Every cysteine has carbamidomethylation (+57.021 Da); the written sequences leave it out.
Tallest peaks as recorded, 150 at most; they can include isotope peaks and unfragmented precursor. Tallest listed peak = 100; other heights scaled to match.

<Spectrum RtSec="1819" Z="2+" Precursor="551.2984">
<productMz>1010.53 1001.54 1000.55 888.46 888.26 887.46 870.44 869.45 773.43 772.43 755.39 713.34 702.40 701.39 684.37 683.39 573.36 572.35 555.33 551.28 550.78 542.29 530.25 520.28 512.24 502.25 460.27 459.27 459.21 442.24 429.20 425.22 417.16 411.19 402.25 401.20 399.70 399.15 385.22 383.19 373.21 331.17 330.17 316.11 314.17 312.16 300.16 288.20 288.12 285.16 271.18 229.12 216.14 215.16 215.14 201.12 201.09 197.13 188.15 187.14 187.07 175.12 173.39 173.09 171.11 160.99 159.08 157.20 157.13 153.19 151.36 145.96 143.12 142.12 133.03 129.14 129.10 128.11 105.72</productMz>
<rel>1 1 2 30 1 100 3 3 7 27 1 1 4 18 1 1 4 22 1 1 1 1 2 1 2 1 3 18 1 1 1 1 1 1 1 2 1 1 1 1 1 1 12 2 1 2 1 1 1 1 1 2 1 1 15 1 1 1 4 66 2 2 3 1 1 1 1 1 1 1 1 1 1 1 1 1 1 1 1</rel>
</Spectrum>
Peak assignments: 175.12 y1, 288.20 y2, 402.25 y3, 459.27 y4, 572.35 y5, 701.39 y6, 772.43 y7, 887.46 y8, 1000.55 y9, 215.14 b2, 330.17 b3, 401.20 b4, 530.25 b5, 271.18 y2-NH3, 385.22 y3-NH3, 442.24 y4-NH3, 555.33 y5-NH3, 683.39 y6-H2O, 684.37 y6-NH3, 869.45 y8-H2O, 870.44 y8-NH3, 197.13 b2-H2O, 312.16 b3-H2O, 383.19 b4-H2O, 512.24 b5-H2O, 187.14 a2, 502.25 a5, 542.29 p-H2O^2, 143.12 int. LG-CO, 159.08 int. DA-CO, 171.11 int. LG, 173.09 int. AE-CO, 187.07 int. DA, 201.09 int. AE, 201.12 int. LD-CO, 229.12 int. LD, 285.16 int. LGN, 300.16 int. LDA, 314.17 int. AEL, 316.11 int. DAE, 429.20 int. LDAE, 188.15 a2 13C, 216.14 b2 13C, 331.17 b3 13C, 460.27 y4 13C, 573.36 y5 13C, 702.40 y6 13C, 773.43 y7 13C, 888.46 y8 13C, 1001.54 y9 13C
Matches:
1. TLDAELGNLR [firm]
Modified residues: none
Theoretical neutral mass: 1100.5826 Da
Error: -0.3 ppm
Intensity explained: 96%
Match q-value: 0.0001
Source protein: Alanine--tRNA ligase (alaS, A0A0D8FXD1)
Precursor neutral mass: 1100.582 Da
Residues the ladder does not order: none

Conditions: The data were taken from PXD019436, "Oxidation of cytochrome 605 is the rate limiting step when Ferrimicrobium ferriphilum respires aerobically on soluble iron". Organism(s): Ferrimicrobium acidiphilum DSM 19497. The sample: run type: fraction series; strain: DSM 19497; material: cells; fraction: basic reverse phase fraction 06. Digestion of the proteins employed trypsin. The mass spectrometer used was Orbitrap Fusion, with HCD as the fragmentation method.